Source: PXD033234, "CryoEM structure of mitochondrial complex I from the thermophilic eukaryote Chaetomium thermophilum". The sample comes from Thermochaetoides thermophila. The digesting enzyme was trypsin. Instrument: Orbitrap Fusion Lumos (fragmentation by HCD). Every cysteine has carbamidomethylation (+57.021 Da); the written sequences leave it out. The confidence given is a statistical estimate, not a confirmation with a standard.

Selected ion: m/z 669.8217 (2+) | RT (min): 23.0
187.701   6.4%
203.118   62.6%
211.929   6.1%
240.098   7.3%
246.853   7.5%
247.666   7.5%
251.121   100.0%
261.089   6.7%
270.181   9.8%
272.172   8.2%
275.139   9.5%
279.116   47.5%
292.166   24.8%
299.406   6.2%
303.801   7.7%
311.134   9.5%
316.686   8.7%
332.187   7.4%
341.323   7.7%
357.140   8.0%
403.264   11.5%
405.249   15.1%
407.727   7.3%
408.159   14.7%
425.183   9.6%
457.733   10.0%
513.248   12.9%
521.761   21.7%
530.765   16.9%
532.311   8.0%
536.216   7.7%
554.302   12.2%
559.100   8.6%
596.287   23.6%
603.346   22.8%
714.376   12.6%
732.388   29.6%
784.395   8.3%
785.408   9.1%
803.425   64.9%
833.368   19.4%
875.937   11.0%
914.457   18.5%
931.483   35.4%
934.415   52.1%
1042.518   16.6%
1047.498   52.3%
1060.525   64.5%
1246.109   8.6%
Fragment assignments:
251.121 a2
261.089 ME internal
279.116 b2
403.264 y3
408.159 b3
457.733 y8-NH3++
521.761 y9-H2O++
530.765 y9++
532.311 y4
536.216 b4
596.287 y10++
603.346 y5
714.376 y6-H2O
732.388 y6
785.408 y7-H2O
803.425 y7
914.457 y8-NH3
931.483 y8
1042.518 y9-H2O
1060.525 y9
Leading candidate: FMEQAEAEQKK (prob. 0.99)
Monoisotopic mass: 1337.6286 Da; Intensity explained: 56%; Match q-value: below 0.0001; Precursor neutral mass: 1337.629 Da